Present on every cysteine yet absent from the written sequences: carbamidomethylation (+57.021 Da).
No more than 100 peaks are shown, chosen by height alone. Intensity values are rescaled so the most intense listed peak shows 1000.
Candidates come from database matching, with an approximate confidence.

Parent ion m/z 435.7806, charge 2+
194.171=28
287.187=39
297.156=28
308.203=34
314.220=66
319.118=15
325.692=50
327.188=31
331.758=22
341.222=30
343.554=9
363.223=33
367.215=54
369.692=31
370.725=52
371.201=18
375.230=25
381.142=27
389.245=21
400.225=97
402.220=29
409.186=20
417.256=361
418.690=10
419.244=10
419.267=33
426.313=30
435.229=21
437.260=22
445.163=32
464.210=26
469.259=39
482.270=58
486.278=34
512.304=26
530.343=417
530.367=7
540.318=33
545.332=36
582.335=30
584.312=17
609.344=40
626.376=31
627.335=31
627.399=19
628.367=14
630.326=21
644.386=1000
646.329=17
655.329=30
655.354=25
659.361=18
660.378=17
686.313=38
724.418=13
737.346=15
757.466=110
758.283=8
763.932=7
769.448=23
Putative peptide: IINIGGKR, high, 98%
PTMs: none
Molecular formula: C38H71N13O10
Intensity explained: 59%
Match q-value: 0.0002
Source protein: Penicillin-binding protein 1A (BruAb1_0926, Q57DJ4)
Location: 398-405
Organism: Brucella abortus
Residues whose order the peaks leave open: G5-R8
Labelled peaks: y4 = 417.256, y5 = 530.343, y6 = 644.386, y7 = 757.466, b3 = 341.222, y4-NH3 = 400.225, y7-NH3 2+ = 370.725

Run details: Taxonomy: Brucella abortus. Experimental condition: material: cell lysate; extract: Strep-tag affinity pull-down of MpcA (MagStrep XT beads). The proteins underwent trypsin digestion. The measurements were made on timsTOF Pro.